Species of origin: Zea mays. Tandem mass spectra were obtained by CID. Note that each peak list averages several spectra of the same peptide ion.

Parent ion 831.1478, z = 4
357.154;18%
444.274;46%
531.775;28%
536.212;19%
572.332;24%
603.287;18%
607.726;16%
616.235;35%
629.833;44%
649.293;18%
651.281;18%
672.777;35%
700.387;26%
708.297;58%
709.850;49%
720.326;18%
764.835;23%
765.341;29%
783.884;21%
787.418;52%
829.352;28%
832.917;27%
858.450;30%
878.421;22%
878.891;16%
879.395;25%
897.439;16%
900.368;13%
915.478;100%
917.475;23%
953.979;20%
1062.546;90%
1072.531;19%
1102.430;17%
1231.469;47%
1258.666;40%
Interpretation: NLAGGSNDGNSDELALEVFC[Carbamidomethyl]PVFGASQQPISK
Estimated probability: 0.90
Mods: carbamidomethylation on C20; Calculated mass: 3320.5619 Da; Explained intensity: 63%; Backbone bonds with an ion: 15 of 31
Ion assignments:
357.154;18% (internal-C[Carbamidomethyl]PV)
444.274;46% (y4)
531.775;28% (y10²⁺)
536.212;19% (internal-EVFC[Carbamidomethyl])
572.332;24% (y5)
603.287;18% (unassigned)
607.726;16% (unassigned)
616.235;35% (unassigned)
629.833;44% (y12²⁺)
649.293;18% (unassigned)
651.281;18% (unassigned)
672.777;35% (unassigned)
700.387;26% (y6)
708.297;58% (unassigned)
709.850;49% (y13²⁺)
720.326;18% (unassigned)
764.835;23% (unassigned)
765.341;29% (unassigned)
783.884;21% (unassigned)
787.418;52% (y7)
829.352;28% (unassigned)
832.917;27% (y15²⁺)
858.450;30% (y8)
878.421;22% (unassigned)
878.891;16% (unassigned)
879.395;25% (unassigned)
897.439;16% (y16²⁺)
900.368;13% (b10)
915.478;100% (y9)
917.475;23% (unassigned)
953.979;20% (y17²⁺)
1062.546;90% (y10)
1072.531;19% (unassigned)
1102.430;17% (b12)
1231.469;47% (b13)
1258.666;40% (y12)